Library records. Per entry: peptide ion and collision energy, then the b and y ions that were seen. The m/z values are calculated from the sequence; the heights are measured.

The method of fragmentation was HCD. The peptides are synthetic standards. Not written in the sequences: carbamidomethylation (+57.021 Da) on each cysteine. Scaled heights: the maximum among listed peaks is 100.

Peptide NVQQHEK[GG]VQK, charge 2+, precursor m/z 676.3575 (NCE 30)
147.113 46 y1
214.119 46 b2
275.171 43 y2
342.177 42 b3
374.240 26 y3
470.236 7 b4
489.741 6 b7++
505.773 8 y7++
539.275 7 b8++
569.802 65 y8++
603.305 20 b9++
607.295 32 b5
616.378 25 y4
619.336 90 y9++
736.337 38 b6
745.420 42 y5
882.479 100 y6
978.475 49 b7
1010.538 68 y7
1077.544 41 b8
1138.596 59 y8
1205.602 21 b9

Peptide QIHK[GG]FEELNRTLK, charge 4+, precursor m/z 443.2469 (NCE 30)
147.113 84 y1
173.120 1 y4+++
242.150 7 b2
260.197 11 y2
311.177 2 b4++
316.198 8 y5++
361.245 13 y3
372.740 45 y6++
379.209 25 b3
383.880 4 y9+++
437.261 66 y7++
464.593 17 y10+++
501.783 80 y8++
504.264 24 b11+++
510.279 42 y11+++
517.346 8 y4
541.958 14 b12+++
547.974 17 y12+++
575.317 100 y9++
631.389 37 y5
696.386 20 y10++
705.368 4 b10++
744.473 25 y6
764.915 3 y11++
873.515 17 y7
1002.558 8 y8
1149.626 4 y9

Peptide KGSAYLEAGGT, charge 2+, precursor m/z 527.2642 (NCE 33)
120.066 94 y1
177.087 50 y2
186.124 8 b2
234.108 4 y3
273.156 6 b3
305.146 15 y4
310.674 4 b6++
344.193 17 b4
375.195 17 b7++
410.714 8 b8++
434.188 4 y5
507.256 42 b5
547.272 4 y6
620.340 54 b6
749.383 100 b7
820.420 54 b8
877.441 50 b9
934.463 33 b10

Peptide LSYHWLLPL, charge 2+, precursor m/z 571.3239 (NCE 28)
229.155 100 y2
342.239 3 y3
501.246 4 b4
505.777 2 b8++
687.325 13 b5
800.409 33 b6
913.493 38 b7

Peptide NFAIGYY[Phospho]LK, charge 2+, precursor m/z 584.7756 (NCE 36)
147.113 23 y1
260.197 15 y2
262.119 95 b2
333.156 66 b3
503.227 38 y3
666.290 18 y4
723.311 100 y5
836.395 42 y6
907.432 35 y7